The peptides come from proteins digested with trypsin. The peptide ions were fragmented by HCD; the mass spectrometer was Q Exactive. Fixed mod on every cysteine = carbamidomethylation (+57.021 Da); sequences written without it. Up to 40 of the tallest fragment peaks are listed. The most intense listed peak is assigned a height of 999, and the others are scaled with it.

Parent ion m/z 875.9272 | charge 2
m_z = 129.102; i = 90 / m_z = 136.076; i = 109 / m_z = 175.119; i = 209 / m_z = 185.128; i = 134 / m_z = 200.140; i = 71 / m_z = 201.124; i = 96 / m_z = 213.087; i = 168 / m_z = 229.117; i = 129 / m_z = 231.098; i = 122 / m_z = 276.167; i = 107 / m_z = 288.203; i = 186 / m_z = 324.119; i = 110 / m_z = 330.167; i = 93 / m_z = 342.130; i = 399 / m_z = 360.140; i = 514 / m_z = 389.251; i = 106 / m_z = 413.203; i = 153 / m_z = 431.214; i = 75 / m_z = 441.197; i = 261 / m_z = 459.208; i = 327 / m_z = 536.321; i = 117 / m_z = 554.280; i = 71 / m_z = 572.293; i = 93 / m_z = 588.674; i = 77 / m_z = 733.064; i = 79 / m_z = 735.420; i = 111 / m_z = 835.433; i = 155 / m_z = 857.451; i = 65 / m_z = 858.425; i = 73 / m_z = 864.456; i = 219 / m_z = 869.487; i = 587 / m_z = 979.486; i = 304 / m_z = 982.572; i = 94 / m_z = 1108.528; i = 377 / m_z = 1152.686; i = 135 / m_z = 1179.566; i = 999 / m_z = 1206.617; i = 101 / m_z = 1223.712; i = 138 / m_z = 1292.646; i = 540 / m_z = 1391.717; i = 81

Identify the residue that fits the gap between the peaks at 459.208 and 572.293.
Delta = 113.085; match: leucine or isoleucine (L/I) (residue mass 113.084).

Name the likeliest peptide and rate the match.
ETEVIAEDEQAFLTR
Match confidence: confident
Alternatives: none found

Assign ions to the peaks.
175.119 y1; 276.167 y2; 389.251 y3; 536.321 y4; 735.420 y6; 864.456 y7; 979.486 y8; 1108.528 y9; 1179.566 y10; 1292.646 y11; 1391.717 y12; 231.098 b2; 360.140 b3; 459.208 b4; 572.293 b5; 213.087 b2-H2O; 342.130 b3-H2O; 441.197 b4-H2O; 554.280 b5-H2O; 431.214 a4; 185.128 int. IA; 201.124 int. EV-CO; 229.117 int. EV; 330.167 int. TEV

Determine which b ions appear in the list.
b2, b3, b4 and b5.